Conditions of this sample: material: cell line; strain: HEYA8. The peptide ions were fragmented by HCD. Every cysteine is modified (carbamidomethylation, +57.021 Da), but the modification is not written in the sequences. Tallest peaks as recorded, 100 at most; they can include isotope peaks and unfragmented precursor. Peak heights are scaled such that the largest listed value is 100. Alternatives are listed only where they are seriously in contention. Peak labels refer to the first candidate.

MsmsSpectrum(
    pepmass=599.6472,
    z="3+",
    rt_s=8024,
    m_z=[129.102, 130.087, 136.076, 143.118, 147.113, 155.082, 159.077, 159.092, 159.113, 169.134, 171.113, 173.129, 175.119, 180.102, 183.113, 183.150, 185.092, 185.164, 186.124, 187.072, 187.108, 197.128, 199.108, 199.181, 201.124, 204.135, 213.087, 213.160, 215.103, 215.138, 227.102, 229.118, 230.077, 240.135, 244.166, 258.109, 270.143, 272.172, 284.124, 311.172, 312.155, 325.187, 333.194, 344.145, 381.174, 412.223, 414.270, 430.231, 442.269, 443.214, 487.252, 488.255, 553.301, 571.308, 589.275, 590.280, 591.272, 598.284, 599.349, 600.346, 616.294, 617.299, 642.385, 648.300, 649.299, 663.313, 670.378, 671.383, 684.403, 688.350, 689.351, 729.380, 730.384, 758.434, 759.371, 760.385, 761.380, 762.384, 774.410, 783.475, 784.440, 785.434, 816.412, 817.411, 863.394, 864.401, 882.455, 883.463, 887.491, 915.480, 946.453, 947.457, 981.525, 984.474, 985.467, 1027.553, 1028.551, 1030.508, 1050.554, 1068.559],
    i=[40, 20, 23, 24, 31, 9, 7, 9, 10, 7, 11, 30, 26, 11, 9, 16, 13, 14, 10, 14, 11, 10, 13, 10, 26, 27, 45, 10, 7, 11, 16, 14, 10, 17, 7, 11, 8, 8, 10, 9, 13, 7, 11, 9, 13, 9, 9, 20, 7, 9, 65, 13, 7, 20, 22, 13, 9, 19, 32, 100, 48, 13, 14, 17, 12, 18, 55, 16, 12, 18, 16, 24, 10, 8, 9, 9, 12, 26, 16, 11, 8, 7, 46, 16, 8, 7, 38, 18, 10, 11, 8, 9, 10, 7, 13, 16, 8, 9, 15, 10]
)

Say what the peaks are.
147.113 y1 +K, 204.135 y2 +G, 430.231 y4 +PE, 487.252 y5 +G, 616.294 y6 +E, 729.380 y7 +L, 816.412 y8 +S, 915.480 y9 +V, 1030.508 y10 +D, 442.269 b4, 571.308 b5 +E, 670.378 b6 +V, 882.455 b8 +PD, 981.525 b9 +V, 1068.559 b10 +S, 129.102 y1-H2O, 130.087 y1-NH3, 186.124 y2-H2O, 187.108 y2-NH3, 412.223 y4-H2O, 325.187 b3-H2O, 553.301 b5-H2O, 1050.554 b10-H2O, 414.270 a4, 642.385 a6, 284.124 int(EGP), 312.155 int(VPD), 344.145 int(DVE), 443.214 int(VDVE), 488.255 y5 iso1, 617.299 y6 iso1, 671.383 b6 iso1, 730.384 y7 iso1, 817.411 y8 iso1, 883.463 b8 iso1

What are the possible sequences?
KVDVEVPDVSLEGPEGK (confidence 0.99)

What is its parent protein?
Neuroblast differentiation-associated protein AHNAK (AHNAK, Q09666), residues 1289 to 1305.

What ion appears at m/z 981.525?
The peak at m/z 981.525 comes from b9, that is, the first 9 residues (KVDVEVPDV), charge 1+.

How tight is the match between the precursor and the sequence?
Expected m/z 599.6474; deviation -0.3 ppm.

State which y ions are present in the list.
y1, y2, y4, y5, y6, y7, y8, y9 and y10.